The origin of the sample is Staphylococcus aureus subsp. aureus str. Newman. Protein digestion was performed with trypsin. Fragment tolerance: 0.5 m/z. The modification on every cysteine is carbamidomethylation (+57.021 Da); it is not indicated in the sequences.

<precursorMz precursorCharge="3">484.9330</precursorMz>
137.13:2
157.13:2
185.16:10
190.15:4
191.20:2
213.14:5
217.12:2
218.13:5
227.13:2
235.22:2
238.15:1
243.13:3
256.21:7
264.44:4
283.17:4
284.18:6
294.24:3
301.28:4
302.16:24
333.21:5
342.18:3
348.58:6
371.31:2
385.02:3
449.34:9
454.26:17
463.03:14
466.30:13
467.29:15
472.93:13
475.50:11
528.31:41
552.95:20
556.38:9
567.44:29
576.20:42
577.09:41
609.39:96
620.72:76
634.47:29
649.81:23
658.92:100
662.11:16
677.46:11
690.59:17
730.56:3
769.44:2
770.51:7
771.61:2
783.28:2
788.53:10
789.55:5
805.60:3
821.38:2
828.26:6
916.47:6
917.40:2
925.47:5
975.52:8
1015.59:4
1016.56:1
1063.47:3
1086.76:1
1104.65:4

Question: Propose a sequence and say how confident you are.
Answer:
#1 K[Label:13C(6)15N(2)]VLEFYHPEFK[Label:13C(6)15N(2)]	99%

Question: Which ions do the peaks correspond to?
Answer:
* 218.13 = b2-H2O
* 284.18 = y2-H2O
* 302.16 = y2
* 333.21 = y5^2+
* 454.26 = b7-H2O^2+
* 463.03 = b7^2+
* 528.31 = y4
* 552.95 = y8^2+
* 567.44 = b9-H2O^2+
* 576.20 = b9^2+
* 609.39 = y9^2+
* 649.81 = b10^2+ or y10-H2O^2+
* 658.92 = y10^2+
* 770.51 = b6-H2O
* 771.61 = b6-H2O iso1
* 788.53 = b6
* 789.55 = b6 iso1
* 828.26 = y6
* 925.47 = b7
* 975.52 = y7
* 1104.65 = y8

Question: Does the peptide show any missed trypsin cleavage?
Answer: It has none.

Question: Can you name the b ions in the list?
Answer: b6, b7 and b9.